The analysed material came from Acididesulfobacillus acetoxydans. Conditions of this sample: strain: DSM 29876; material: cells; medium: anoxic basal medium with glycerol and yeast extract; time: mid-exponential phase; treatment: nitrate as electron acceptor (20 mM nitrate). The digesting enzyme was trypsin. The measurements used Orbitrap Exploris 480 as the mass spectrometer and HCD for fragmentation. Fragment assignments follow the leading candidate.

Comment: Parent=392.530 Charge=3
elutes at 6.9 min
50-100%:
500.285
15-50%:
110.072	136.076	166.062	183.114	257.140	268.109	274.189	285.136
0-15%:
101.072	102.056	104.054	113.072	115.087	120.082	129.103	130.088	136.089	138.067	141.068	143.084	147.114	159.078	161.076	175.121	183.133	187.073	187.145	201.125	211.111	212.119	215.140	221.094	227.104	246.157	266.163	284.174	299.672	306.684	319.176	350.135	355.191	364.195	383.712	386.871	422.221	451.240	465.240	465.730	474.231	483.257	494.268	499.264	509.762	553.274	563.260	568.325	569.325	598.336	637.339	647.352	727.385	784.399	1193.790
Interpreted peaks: y1 147.11; y2 284.17; y4 499.26; y5 598.34; y5^2 299.67; y6 727.39; y6^2 364.20; y7 784.40; y8^2 474.23; y1-H2O 129.10; y1-NH3 130.09; y2-H2O 266.16; y6-H2O^2 355.19; y8-H2O^2 465.24; y8-NH3^2 465.73; b2-H2O 211.11; a1 102.06; a2 201.13; int(YGE) 350.14; immonium Q 101.07; immonium H 110.07; immonium Y 136.08
Rank 1: EVYGEVSQHK (99%)
Elemental formula: C51H78N14O18
Calculated monoisotopic mass: 1174.5619 Da
Share of listed intensity explained: 26%
Bonds covered: 7 of 9
Protein match: 4Fe-4S ferredoxin-type, iron-sulphur binding domain protein (DEACI_2563, A0A8S0WGH5)
Location: 120-129
Organism: Acididesulfobacillus acetoxydans
Stretches of unproven order: E1-V2, S7-Q8